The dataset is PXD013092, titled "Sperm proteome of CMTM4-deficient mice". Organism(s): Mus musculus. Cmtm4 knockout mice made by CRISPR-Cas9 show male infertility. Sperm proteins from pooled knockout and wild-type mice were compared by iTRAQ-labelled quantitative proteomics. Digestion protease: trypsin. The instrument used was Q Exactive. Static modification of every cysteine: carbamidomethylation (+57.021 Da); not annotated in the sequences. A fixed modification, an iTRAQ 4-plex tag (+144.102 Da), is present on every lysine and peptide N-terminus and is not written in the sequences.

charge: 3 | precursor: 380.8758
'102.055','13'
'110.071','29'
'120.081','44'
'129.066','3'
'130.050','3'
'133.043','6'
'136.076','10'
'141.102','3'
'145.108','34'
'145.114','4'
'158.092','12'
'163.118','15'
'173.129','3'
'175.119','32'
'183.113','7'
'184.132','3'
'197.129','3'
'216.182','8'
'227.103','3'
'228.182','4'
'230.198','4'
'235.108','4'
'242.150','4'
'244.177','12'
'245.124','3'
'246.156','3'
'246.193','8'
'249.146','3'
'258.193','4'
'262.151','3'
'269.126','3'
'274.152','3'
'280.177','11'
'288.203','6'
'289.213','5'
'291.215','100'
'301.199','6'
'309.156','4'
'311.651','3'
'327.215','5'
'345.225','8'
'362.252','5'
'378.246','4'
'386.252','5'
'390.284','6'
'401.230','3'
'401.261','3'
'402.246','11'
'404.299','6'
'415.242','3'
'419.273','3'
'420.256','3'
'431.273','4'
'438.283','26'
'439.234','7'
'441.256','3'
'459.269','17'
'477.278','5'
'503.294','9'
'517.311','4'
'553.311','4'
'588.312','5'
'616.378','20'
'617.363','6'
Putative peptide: VTNEDFK
P(correct): 98%
Mods: only the fixed ones
Molecular formula: C45[13C]6H81N11[15N]2O16
Monoisotopic mass: 1139.6066 Da
Mass error: -0.9 ppm
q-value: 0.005
Precursor neutral mass: 1139.606 Da
Peak annotations:
'102.055','13' imm. E
'110.071','29' unassigned
'120.081','44' imm. F
'129.066','3' unassigned
'130.050','3' unassigned
'133.043','6' unassigned
'136.076','10' unassigned
'141.102','3' unassigned
'145.108','34' cleaved tag
'145.114','4' unassigned
'158.092','12' unassigned
'163.118','15' unassigned
'173.129','3' unassigned
'175.119','32' unassigned
'183.113','7' unassigned
'184.132','3' unassigned
'197.129','3' unassigned
'216.182','8' a_1
'227.103','3' unassigned
'228.182','4' unassigned
'230.198','4' unassigned
'235.108','4' unassigned
'242.150','4' unassigned
'244.177','12' b_1
'245.124','3' unassigned
'246.156','3' unassigned
'246.193','8' unassigned
'249.146','3' unassigned
'258.193','4' unassigned
'262.151','3' unassigned
'269.126','3' unassigned
'274.152','3' unassigned
'280.177','11' unassigned
'288.203','6' unassigned
'289.213','5' unassigned
'291.215','100' y_1
'301.199','6' unassigned
'309.156','4' unassigned
'311.651','3' unassigned
'327.215','5' b_2-H2O
'345.225','8' b_2
'362.252','5' unassigned
'378.246','4' unassigned
'386.252','5' unassigned
'390.284','6' unassigned
'401.230','3' unassigned
'401.261','3' unassigned
'402.246','11' unassigned
'404.299','6' unassigned
'415.242','3' unassigned
'419.273','3' unassigned
'420.256','3' unassigned
'431.273','4' a_3
'438.283','26' y_2
'439.234','7' unassigned
'441.256','3' b_3-H2O
'459.269','17' b_3
'477.278','5' unassigned
'503.294','9' unassigned
'517.311','4' unassigned
'553.311','4' y_3
'588.312','5' b_4
'616.378','20' unassigned
'617.363','6' unassigned